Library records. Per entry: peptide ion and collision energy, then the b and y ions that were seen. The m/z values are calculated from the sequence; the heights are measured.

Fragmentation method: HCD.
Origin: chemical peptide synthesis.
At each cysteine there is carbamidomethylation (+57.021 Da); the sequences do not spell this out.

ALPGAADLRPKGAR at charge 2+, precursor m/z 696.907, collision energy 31
[399.259, 999] (y7++)
[604.847, 899] (y12++)
[175.119, 150] (y1)
[528.325, 150] (y5)
[797.510, 150] (y7)
[1218.695, 90] (b13)
[865.489, 60] (b9)
[185.128, 40] (b2)
[661.389, 40] (y13++)
[1208.686, 40] (y12)
[303.178, 20] (y3)
[456.772, 20] (y8++)
[527.809, 20] (y10++)
[684.426, 20] (y6)
[983.574, 20] (y9)
[410.240, 10] (b5)
[912.537, 10] (y8)

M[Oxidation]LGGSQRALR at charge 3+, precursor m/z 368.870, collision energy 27
[422.741, 999] (y8++)
[479.283, 280] (y9++)
[394.230, 80] (y7++)
[175.119, 70] (y1)
[359.240, 40] (y3)
[261.127, 30] (b2)
[322.204, 30] (y5++)
[365.720, 30] (y6++)
[288.203, 10] (y2)

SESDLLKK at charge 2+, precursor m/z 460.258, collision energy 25
[703.435, 999] (y6)
[217.082, 470] (b2)
[501.376, 100] (y4)
[616.403, 100] (y5)
[147.113, 90] (y1)
[275.208, 80] (y2)
[352.221, 80] (y6++)
[416.742, 60] (y7++)
[832.477, 50] (y7)
[388.292, 40] (y3)
[419.141, 40] (b4)
[532.225, 40] (b5)
[304.114, 30] (b3)
[645.309, 30] (b6)
[773.404, 10] (b7)